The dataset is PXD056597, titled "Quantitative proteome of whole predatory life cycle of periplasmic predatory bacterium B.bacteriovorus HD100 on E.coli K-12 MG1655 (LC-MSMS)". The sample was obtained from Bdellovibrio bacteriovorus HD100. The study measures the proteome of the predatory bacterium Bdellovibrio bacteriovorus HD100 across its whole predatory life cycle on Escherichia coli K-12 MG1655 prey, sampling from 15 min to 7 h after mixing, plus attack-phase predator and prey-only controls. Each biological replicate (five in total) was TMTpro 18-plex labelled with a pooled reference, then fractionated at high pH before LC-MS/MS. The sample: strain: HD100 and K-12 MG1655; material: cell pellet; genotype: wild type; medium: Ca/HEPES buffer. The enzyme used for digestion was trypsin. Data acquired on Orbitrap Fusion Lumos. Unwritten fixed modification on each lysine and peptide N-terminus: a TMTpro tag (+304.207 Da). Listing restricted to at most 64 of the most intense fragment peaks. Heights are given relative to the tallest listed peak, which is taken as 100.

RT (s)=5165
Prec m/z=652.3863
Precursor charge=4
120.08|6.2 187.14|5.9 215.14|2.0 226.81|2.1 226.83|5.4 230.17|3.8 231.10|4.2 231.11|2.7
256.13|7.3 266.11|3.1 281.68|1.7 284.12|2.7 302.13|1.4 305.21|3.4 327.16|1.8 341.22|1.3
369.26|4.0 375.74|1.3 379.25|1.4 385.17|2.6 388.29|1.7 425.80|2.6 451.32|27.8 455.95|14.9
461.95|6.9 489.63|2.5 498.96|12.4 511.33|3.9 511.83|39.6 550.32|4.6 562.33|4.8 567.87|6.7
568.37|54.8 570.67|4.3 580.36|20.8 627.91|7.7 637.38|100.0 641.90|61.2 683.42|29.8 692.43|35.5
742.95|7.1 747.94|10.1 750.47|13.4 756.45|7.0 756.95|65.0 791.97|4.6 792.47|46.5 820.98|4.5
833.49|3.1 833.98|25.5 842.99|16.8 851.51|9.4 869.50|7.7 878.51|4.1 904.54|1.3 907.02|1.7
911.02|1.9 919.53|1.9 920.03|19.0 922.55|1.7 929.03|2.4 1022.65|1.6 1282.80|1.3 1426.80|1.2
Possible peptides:
1. KLGDLFTEATATIGEK, 99%
Mods: only the fixed ones
Elemental formula: C99[13C]21H199N21[15N]6O35
Theoretical neutral mass: 2605.5149 Da
Mass error: +0.5 ppm
Bond coverage: 14 of 15
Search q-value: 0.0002
Assignments:
imm F 120.08
internal TI-CO 187.14
internal TI 215.14
internal TE 231.10
y(2)-H2O(2+) 281.68
internal TEA-H2O 284.12
internal TEA 302.13
cleaved tag 305.21
b(1)(2+) 369.26
y(4)(2+) 375.74
b(2)(2+) 425.80
y(1) 451.32
b(4)(2+) 511.83
b(5)(2+) 568.37
y(2) 580.36
y(3) 637.38
b(6)(2+) 641.90
b(7)-H2O(2+) 683.42
b(7)(2+) 692.43
b(8)-H2O(2+) 747.94
y(4) 750.47
b(8)(2+) 756.95
b(9)(2+) 792.47
b(10)-H2O(2+) 833.98
b(10)(2+) 842.99
y(5) 851.51
b(11)-H2O(2+) 869.50
b(11)(2+) 878.51
y(6)-H2O 904.54
b(12)-H2O(2+) 920.03
y(6) 922.55
b(12)(2+) 929.03
b(4) 1022.65
b(6) 1282.80